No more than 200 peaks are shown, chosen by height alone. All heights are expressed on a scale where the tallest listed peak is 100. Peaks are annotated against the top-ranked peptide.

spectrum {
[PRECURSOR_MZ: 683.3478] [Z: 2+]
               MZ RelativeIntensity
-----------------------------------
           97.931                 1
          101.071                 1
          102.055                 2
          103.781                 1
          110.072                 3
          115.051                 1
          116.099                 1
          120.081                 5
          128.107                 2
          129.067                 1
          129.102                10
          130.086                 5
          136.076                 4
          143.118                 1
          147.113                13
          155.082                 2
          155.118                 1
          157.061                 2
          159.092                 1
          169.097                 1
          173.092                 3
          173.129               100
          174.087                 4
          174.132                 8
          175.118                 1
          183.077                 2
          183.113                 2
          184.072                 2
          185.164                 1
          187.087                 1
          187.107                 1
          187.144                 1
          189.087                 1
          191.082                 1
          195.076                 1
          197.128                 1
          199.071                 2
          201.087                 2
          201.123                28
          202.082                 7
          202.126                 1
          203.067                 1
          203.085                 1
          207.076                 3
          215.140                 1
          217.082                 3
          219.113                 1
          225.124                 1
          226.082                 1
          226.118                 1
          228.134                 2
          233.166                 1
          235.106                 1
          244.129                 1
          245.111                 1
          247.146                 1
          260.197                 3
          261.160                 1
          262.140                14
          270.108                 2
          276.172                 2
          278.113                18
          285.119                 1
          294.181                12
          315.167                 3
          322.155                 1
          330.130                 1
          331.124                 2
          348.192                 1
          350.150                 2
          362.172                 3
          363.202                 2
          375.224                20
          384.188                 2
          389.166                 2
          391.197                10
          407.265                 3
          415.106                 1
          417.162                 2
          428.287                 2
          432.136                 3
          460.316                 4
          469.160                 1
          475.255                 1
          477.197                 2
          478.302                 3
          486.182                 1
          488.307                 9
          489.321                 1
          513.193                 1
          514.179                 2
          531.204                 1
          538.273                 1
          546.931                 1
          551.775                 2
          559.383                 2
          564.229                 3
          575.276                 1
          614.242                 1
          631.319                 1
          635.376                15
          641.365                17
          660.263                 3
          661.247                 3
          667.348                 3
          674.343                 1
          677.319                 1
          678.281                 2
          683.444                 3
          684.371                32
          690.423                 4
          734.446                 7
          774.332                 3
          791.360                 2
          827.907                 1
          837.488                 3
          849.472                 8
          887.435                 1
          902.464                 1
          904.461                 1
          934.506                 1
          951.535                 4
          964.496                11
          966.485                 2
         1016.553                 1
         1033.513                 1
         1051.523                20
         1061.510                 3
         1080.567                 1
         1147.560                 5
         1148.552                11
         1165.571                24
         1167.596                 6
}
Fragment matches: [(120.081, "immonium F"), (129.102, "y1-H2O"), (130.086, "y1-NH3"), (147.113, "y1"), (173.129, "a2"), (174.087, "int. NS-CO"), (174.132, "a2 isotope"), (183.113, "b2-H2O"), (184.072, "int. NS-H2O"), (201.123, "b2"), (202.082, "int. NS"), (202.126, "b2 isotope"), (203.067, "int. SD"), (203.085, "int. NS isotope"), (228.134, "int. LN"), (233.166, "int. FI-CO"), (244.129, "y2-H2O"), (245.111, "y2-NH3"), (247.146, "int. VF"), (261.160, "int. FI"), (262.140, "y2"), (315.167, "b3"), (330.130, "int. DDV"), (362.172, "int. DVF"), (375.224, "y3"), (384.188, "b4-H2O"), (417.162, "int. SDDV"), (432.136, "int. NSDD"), (475.255, "int. DVFI"), (477.197, "int. DDVF"), (488.307, "y4"), (614.242, "b6-H2O"), (631.319, "y11-NH3^2+"), (635.376, "y5"), (674.343, "precursor-H2O^2+"), (734.446, "y6"), (849.472, "y7"), (964.496, "y8"), (1033.513, "y9-H2O"), (1051.523, "y9"), (1147.560, "y10-H2O"), (1148.552, "y10-NH3"), (1165.571, "y10")]
Proposed peptide: SLNSDDVFILDK [secure, 99%]
PTMs: none; Elemental formula: C60H96N14O22; Monoisotopic mass: 1364.6824 Da; Mass error: -1.0 ppm; Bonds covered: 10 of 11; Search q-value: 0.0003; From protein: Gelsolin-like domain-containing protein (NEMVEDRAFT_v1g177729, A7RGU9); Location: 190-201; Neutral mass: 1364.681 Da; Stretches of unproven order: S1-L2

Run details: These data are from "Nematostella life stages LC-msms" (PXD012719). Biological source: Nematostella vectensis. The proteins underwent trypsin digestion. These spectra were measured on Q Exactive. Fragment peaks have been charge-reduced to 1+ wherever their charge could be determined.